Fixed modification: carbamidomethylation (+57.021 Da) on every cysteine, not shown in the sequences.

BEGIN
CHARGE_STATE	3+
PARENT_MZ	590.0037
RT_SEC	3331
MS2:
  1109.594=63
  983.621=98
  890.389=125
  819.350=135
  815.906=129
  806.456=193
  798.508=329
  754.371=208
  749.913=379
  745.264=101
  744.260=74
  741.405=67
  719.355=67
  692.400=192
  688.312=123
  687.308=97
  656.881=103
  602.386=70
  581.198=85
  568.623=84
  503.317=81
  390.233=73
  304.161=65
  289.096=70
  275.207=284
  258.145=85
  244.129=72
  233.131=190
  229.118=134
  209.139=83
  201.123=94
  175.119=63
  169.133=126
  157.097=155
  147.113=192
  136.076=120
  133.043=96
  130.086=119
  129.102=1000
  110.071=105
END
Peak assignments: y1 +K = 147.113, y2 +K = 275.207, y3 +D = 390.233, y4 +L = 503.317, y5 +V = 602.386, y7 +PV = 798.508, y9 +GK = 983.621, y12²⁺ +SNQ = 656.881, y13²⁺ +A = 692.400, y14²⁺ +D = 749.913, y15²⁺ +I = 806.456, b2 +GV = 157.097, y1-NH3 = 130.086, y14-NH3²⁺ = 741.405, a2 = 129.102, internal ID-CO = 201.123, internal ID = 229.118, internal DK = 244.129
Match: GVIDASNQGKPVVLDKK, 99%
Mods: none
Formula: C77H134N22O25
Monoisotopic mass: 1766.9890 Da
Bonds covered: 11 of 16
Neutral mass: 1766.989 Da
Stretches of unproven order: G1-V2, S6-Q8, G9-K10, P11-V12

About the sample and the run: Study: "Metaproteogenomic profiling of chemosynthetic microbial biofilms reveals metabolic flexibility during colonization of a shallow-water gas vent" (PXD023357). Sample conditions: organism: microbial mat metagenome (Epsilon- and Gammaproteobacteria); material: filamentous microbial biofilm; setting: shallow-water marine gas vent, about 3 m depth; extract: total protein, Laemmli buffer and urea, in-gel trypsin digest; method: label-free nanoLC-MS/MS, C18, Q Exactive HF, data-dependent acquisition. Protease used: trypsin.